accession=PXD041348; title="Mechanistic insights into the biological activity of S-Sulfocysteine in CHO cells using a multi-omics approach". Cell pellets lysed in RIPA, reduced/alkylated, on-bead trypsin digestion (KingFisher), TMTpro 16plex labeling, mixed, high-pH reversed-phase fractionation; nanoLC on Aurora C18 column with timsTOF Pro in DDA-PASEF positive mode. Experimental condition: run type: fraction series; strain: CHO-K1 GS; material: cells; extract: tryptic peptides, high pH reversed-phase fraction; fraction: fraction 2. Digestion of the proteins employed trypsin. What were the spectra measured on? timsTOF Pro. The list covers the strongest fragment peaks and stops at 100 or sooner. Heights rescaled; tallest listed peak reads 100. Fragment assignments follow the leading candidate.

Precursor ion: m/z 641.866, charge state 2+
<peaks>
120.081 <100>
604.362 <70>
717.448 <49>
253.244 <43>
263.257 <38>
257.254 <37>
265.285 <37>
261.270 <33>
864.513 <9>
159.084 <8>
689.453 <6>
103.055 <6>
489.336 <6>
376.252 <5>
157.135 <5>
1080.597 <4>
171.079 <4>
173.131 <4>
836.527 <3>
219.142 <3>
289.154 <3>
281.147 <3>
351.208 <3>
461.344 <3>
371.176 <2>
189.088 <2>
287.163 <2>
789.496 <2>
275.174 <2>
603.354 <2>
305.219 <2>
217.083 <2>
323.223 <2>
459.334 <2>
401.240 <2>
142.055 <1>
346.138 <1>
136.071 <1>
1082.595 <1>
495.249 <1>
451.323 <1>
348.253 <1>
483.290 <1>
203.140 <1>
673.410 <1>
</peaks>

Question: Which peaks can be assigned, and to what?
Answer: 203.140 y_2, 376.252 b_1, 489.336 b_2, 604.362 b_3, 717.448 b_4, 864.513 b_5, 1080.597 b_7, 348.253 a_1, 461.344 a_2, 689.453 a_4, 836.527 a_5, 189.088 TD-28 internal, 217.083 TD internal, 120.081 immonium F

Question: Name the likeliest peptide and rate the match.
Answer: (tmtpro)-AIDLFTDAI
ID confidence: 98%
Other candidates: -

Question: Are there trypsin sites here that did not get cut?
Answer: None were missed.